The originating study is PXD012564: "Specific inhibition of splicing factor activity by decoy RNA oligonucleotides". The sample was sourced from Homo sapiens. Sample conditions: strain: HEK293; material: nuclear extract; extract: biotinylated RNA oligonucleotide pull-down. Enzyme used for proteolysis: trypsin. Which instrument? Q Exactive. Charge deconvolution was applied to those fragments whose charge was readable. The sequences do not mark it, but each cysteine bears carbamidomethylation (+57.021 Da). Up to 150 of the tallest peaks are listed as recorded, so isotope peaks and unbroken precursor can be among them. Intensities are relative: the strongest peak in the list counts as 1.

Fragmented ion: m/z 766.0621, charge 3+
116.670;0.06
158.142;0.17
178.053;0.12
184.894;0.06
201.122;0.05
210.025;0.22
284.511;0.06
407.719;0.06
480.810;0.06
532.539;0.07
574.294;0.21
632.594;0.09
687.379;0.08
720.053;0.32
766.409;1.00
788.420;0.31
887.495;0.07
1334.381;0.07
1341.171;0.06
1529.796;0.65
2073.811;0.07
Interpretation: QINTLSHGEVVCAVTISNPTR
Certainty: tentative
Neutral mass: 2295.164 Da
Fragment assignments: y5 574.294, y6 687.379, y7 788.420, y8 887.495